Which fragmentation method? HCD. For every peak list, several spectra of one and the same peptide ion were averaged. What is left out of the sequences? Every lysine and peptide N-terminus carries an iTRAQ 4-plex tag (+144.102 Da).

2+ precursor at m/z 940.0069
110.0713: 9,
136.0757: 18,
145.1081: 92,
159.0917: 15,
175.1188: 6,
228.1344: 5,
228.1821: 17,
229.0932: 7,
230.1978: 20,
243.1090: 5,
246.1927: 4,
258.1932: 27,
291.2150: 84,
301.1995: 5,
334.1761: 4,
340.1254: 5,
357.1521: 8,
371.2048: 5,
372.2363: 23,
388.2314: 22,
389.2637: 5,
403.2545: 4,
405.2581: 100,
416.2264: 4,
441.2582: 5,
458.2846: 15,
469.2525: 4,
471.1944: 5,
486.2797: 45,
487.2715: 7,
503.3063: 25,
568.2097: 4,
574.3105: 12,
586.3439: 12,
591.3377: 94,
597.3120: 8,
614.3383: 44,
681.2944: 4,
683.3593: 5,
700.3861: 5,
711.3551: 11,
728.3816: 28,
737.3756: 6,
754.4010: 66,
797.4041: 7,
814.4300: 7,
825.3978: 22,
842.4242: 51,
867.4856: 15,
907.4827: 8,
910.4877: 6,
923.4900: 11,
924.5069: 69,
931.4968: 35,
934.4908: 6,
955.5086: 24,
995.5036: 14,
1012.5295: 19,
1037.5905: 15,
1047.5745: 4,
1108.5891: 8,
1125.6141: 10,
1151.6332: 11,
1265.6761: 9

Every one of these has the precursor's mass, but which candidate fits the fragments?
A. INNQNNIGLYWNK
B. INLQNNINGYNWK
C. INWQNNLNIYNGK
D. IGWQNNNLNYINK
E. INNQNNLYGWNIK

The answer is A. Compare the matched b and y ions: 18 for A, 6 for B, 5 for C, 3 for D and 13 for E.

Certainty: 99%
Interpreted peaks: {"y1": 291.2150, "y2": 405.2581, "y3": 591.3377, "y4": 754.4010, "y5": 867.4856, "y6": 924.5069, "y7": 1037.5905, "y8": 1151.6332, "y9": 1265.6761, "b1": 258.1932, "b2": 372.2363, "b3": 486.2797, "b4": 614.3383, "b5": 728.3816, "b6": 842.4242, "b7": 955.5086, "b8": 1012.5295, "b9": 1125.6141, "y2-NH3": 388.2314, "y3-NH3": 574.3105, "y4-NH3": 737.3756, "y6-NH3": 907.4827, "b3-NH3": 469.2525, "b4-NH3": 597.3120, "b5-NH3": 711.3551, "b6-NH3": 825.3978, "b8-NH3": 995.5036, "b9-NH3": 1108.5891, "a1": 230.1978, "a3": 458.2846, "a4": 586.3439, "a5": 700.3861, "a6": 814.4300, "precursor-NH3^2": 931.4968, "int(NI)": 228.1344, "int(NN)": 229.0932, "int(NQ)": 243.1090, "int(GLY)": 334.1761, "int(NNQ)": 357.1521, "int(NNQN)": 471.1944, "Y immonium": 136.0757, "W immonium": 159.0917, "cleaved tag": 145.1081}